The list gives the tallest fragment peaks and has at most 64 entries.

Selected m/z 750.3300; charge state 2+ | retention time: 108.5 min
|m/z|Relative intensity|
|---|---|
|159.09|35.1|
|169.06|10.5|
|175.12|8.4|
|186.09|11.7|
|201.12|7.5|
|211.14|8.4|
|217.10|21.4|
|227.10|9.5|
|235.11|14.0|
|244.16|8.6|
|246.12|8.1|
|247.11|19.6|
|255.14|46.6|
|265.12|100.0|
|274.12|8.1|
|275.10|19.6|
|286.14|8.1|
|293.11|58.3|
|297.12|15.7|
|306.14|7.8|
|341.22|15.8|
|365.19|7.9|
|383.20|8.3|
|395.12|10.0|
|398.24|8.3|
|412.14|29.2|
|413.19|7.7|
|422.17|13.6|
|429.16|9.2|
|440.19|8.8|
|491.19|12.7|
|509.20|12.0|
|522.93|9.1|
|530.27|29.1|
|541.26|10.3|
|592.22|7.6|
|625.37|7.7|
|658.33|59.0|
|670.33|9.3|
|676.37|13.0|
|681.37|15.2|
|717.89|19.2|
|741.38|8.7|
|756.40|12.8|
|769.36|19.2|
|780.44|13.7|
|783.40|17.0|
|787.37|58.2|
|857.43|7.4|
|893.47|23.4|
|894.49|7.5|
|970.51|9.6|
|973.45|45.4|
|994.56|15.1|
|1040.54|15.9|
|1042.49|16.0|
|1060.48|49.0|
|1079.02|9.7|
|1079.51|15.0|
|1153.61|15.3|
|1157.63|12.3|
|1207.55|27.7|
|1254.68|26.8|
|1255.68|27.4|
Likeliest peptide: EYFSWEGAFQHV
Reliability: 99%
Competing matches: n/a
Calculated monoisotopic mass: 1498.6517 Da; Share of listed intensity explained: 52%; Backbone bonds with an ion: 8 of 11; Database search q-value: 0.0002; Precursor neutral mass: 1498.645 Da
Peak identities: 255.14 [y2], 383.20 [y3], 530.27 [y4], 658.33 [y6], 787.37 [y7], 973.45 [y8], 1060.48 [y9], 1207.55 [y10], 293.11 [b2], 440.19 [b3], 365.19 [y3-18], 769.36 [y7-18], 275.10 [b2-18], 422.17 [b3-18], 509.20 [b4-18], 265.12 [a2], 235.11 [internal FS], 246.12 [internal SW-28], 274.12 [internal SW], 159.09 [imm(W)]

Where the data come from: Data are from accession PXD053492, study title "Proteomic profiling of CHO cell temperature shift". Material from Cricetulus griseus was analysed. The sample: strain: CHO-K1 (monoclonal antibody producing); material: cells; medium: SFM-II; treatment: temperature shift to 31 °C. The proteins had been digested by trypsin. The instrument was Orbitrap Eclipse, and the fragmentation method was HCD.